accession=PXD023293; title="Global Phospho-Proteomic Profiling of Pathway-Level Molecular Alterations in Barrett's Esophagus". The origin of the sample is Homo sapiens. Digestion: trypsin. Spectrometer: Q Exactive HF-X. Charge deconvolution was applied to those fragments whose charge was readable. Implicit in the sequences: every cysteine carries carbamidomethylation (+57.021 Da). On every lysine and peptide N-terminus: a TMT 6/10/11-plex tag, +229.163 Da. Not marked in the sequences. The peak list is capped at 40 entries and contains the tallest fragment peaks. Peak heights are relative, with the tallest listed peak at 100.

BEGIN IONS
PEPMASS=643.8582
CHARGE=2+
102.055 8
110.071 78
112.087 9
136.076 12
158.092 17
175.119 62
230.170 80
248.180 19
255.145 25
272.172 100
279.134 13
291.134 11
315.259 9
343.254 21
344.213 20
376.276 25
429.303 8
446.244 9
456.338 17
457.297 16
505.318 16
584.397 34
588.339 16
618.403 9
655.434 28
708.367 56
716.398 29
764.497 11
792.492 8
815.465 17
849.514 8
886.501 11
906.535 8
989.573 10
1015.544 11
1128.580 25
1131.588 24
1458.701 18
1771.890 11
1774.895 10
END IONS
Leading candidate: NIMQVAEPR, 99%
Molecular formula: C52[13C]4H96N15[15N]O16S; Intensity explained: 47%; Bond coverage: 8 of 8; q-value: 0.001; Source protein: Short-chain dehydrogenase/reductase family 9C member 7 (SDR9C7, Q8NEX9); Position in protein: 248-256; Protein's organism: Homo sapiens; Order not shown by the fragments: none
Ions assigned:
- 175.119: y1
- 272.172: y2
- 344.213: b1
- 457.297: b2
- 588.339: b3
- 716.398: b4
- 815.465: b5
- 886.501: b6
- 1015.544: b7
- 158.092: y1-NH3
- 255.145: y2-NH3
- 429.303: a2
- 102.055: immonium E
- 112.087: immonium R-NH3
- 230.170: tag ion